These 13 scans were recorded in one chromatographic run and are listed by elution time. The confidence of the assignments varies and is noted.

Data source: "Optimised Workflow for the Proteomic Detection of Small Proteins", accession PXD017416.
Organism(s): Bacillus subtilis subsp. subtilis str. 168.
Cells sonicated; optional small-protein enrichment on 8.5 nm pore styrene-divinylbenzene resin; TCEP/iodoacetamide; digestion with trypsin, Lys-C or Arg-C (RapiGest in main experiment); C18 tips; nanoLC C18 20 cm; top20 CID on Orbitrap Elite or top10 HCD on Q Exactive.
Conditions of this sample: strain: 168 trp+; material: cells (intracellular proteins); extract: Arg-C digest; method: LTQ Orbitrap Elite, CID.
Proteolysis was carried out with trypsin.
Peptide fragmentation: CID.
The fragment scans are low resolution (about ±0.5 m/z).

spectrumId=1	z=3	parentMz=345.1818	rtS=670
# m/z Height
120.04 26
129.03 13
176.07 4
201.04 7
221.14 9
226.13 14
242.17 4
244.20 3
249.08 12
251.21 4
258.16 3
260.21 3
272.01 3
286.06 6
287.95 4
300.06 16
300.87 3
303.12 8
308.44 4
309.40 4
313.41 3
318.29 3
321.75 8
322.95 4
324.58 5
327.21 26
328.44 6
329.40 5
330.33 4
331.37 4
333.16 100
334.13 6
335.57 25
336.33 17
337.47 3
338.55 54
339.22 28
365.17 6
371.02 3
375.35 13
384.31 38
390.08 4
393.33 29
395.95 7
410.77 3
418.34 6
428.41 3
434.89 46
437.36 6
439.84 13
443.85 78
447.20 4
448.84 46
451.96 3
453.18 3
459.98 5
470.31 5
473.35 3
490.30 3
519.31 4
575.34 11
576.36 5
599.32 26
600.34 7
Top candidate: unknown

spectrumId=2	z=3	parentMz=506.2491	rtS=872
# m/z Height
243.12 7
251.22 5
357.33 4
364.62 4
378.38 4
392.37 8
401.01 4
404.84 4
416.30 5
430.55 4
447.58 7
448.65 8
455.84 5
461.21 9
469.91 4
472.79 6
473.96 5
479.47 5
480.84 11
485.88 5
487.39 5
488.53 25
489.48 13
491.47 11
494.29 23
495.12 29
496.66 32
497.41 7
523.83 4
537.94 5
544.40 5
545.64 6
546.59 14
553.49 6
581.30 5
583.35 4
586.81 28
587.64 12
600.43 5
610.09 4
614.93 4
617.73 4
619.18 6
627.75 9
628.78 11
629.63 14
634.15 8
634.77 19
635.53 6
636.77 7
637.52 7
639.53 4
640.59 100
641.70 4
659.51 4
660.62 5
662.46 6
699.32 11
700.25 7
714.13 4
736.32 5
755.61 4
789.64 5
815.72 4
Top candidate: none found

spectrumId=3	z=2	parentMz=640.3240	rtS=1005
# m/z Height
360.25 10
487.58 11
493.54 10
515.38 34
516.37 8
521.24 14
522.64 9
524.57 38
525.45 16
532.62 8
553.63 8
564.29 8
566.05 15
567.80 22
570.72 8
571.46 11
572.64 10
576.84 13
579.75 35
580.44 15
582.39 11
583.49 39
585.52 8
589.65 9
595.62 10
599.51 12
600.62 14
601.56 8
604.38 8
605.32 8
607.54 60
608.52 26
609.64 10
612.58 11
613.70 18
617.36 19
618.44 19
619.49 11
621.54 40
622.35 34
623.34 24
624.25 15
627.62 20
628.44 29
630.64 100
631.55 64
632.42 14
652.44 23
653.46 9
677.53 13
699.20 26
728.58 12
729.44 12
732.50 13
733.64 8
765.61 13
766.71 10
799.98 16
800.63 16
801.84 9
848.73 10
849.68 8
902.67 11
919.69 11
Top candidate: (-17.03)-QHEHIKAFMR - 0.45
Fragment ions:
| m/z | ion |
|---|---|
| 360.25 | b3-18 |
| 515.38 | b4 |
| 524.57 | y4 |
| 525.45 | y4 isotope |
| 628.44 | b5 |
| 652.44 | y5 |
| 653.46 | y5 isotope |
| 765.61 | y6 |
| 902.67 | y7 |

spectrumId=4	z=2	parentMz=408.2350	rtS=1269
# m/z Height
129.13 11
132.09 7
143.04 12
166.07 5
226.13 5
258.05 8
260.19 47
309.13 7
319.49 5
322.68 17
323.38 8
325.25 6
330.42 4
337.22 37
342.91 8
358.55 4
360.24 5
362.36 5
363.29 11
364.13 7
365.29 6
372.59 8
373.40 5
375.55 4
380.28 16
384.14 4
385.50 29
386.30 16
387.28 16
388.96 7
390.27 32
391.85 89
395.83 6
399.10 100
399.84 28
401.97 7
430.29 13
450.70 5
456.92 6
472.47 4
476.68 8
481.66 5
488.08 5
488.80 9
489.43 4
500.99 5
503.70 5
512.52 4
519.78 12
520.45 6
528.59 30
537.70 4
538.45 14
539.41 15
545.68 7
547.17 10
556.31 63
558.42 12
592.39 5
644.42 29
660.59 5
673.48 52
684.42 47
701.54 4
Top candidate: AANEIGKI - 0.40
Fragment ions:
| m/z | ion |
|---|---|
| 132.09 | y1 |
| 143.04 | b2 |
| 260.19 | y2 |
| 337.22 | y6^2 |
| 342.91 | b7^2 |
| 399.10 | prec-18^2 |
| 430.29 | y4 |
| 556.31 | b6 |
| 673.48 | y6 |
| 684.42 | b7 |

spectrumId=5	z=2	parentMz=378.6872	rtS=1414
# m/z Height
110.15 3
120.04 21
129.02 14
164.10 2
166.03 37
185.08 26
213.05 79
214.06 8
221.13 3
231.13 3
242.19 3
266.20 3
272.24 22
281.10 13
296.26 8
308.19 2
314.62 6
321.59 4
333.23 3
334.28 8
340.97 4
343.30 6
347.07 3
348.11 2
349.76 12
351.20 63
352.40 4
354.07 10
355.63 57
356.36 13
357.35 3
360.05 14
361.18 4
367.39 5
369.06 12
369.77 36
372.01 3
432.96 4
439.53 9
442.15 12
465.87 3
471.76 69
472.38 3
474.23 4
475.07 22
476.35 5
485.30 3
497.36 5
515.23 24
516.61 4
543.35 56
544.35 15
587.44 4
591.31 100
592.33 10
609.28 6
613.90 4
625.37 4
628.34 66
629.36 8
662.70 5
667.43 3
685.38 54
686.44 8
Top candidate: unassigned

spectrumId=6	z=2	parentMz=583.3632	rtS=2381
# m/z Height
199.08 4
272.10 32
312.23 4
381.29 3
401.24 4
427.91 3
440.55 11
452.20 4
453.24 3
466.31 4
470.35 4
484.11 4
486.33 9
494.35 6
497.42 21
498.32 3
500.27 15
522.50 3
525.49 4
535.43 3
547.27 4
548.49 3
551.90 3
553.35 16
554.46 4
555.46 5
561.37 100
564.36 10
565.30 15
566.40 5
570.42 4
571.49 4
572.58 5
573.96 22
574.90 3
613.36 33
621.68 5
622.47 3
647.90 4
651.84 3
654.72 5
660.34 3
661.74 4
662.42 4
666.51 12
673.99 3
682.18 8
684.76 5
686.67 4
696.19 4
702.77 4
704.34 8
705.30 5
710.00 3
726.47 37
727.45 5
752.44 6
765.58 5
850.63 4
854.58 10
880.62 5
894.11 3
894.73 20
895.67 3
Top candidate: none found

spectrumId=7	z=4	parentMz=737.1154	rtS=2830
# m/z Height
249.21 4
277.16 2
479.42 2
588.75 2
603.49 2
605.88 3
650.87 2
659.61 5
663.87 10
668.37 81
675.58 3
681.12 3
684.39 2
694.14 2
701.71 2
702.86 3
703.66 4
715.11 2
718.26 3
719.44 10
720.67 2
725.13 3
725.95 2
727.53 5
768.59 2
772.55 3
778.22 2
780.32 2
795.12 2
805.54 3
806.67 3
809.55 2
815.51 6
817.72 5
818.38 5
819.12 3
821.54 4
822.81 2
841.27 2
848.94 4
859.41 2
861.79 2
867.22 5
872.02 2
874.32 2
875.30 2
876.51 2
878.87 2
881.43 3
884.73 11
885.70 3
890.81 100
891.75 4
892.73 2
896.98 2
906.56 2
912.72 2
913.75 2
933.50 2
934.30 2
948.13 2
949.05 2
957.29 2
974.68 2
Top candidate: YIPEKVLTNHDLEKMVETSDEWIR - 0.85
Molecular formula: C131H205N33O42S | Precursor mass error: -10.7 ppm | From protein: Beta-ketoacyl-[acyl-carrier-protein] synthase III 1 (fabHA, O34746)
Fragment ions:
| m/z | ion |
|---|---|
| 249.21 | a2 |
| 277.16 | b2 |
| 668.37 | y16^3 |
| 718.26 | y5 |
| 818.38 | y13^2 |
| 884.73 | y22-18^3 |
| 890.81 | y22^3 |

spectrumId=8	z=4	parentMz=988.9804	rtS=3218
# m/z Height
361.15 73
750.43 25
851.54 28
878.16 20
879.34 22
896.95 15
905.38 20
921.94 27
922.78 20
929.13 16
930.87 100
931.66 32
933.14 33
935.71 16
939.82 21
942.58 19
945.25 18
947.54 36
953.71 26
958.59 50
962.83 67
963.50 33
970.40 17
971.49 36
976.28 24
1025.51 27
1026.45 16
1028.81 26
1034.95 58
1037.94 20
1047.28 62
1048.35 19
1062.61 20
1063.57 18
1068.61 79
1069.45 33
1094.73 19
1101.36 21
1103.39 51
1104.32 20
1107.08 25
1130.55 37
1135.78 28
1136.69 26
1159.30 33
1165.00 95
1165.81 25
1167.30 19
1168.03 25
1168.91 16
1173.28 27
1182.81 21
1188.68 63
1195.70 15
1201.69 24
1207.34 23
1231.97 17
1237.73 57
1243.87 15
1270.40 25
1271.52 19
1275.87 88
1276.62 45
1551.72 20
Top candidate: not identified

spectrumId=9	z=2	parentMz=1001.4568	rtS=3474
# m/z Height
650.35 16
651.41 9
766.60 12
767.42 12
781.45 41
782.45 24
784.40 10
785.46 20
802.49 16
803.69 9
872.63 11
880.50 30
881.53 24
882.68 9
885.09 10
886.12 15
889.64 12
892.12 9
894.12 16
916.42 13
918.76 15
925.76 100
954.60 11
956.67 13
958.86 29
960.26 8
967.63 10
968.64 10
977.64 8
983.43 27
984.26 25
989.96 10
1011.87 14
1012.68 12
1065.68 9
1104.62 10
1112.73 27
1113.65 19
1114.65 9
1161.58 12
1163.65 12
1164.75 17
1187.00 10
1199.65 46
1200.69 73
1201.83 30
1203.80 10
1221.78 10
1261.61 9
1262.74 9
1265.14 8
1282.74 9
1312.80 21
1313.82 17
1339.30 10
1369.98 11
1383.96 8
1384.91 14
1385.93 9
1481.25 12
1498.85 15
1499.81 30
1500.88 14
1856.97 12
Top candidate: unassigned

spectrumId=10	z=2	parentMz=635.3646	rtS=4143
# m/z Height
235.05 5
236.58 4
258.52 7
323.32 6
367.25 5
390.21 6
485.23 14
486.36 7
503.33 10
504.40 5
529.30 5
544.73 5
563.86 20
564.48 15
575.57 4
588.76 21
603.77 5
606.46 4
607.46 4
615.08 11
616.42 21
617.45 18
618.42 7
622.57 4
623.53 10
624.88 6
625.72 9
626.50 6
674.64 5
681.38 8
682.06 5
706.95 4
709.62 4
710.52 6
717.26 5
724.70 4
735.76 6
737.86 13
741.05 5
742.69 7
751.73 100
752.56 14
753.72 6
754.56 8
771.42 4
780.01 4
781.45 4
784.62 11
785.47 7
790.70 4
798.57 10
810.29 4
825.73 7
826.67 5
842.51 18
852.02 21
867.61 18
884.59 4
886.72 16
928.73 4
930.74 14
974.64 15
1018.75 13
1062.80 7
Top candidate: no reliable match

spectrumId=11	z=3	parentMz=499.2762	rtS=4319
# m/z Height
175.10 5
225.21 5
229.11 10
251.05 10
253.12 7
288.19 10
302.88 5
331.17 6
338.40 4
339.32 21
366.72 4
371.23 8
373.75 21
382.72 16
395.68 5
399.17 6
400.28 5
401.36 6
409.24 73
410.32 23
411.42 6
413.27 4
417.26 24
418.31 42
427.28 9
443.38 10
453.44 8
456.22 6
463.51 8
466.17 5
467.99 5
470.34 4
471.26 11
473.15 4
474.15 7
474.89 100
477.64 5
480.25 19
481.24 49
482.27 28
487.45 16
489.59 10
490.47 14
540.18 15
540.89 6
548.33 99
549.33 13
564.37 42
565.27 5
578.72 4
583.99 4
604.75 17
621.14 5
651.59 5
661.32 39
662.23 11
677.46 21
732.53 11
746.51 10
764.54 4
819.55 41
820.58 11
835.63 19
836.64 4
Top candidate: DIHRPSLELM(+15.99)LR - 0.75
Fragment ions:
| m/z | ion |
|---|---|
| 175.10 | y1 |
| 229.11 | b2 |
| 288.19 | y2 |
| 339.32 | y5^2 |
| 417.26 | y3-18 |
| 418.31 | y3-17 |
| 474.89 | b8^2 |
| 548.33 | y4 |
| 549.33 | y4 isotope |
| 604.75 | b10^2 |
| 661.32 | b11^2 |
| 677.46 | y5 |
| 819.55 | b7 |
| 820.58 | b7 isotope |

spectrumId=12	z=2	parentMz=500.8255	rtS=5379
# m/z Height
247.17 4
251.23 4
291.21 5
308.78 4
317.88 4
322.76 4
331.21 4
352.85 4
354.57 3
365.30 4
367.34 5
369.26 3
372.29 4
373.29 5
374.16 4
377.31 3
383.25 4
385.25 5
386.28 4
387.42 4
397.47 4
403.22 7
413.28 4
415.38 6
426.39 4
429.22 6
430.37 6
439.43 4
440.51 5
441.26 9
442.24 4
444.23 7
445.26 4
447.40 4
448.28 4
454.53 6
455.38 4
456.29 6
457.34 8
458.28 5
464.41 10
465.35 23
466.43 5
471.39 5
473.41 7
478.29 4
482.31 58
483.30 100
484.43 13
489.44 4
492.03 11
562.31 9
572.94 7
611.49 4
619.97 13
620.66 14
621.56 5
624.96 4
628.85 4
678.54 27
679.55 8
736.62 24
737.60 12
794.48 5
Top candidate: no confident match

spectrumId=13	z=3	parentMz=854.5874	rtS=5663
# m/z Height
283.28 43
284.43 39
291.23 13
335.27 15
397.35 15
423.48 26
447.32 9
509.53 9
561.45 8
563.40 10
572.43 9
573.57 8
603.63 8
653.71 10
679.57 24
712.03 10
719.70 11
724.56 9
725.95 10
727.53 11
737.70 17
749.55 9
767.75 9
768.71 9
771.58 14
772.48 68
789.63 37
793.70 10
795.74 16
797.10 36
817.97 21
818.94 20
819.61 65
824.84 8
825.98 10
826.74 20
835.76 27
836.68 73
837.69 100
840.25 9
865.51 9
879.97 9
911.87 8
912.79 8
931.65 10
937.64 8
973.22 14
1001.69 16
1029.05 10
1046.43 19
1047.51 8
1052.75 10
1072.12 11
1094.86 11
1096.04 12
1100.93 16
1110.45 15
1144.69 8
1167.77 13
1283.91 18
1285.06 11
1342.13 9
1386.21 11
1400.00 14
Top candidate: unknown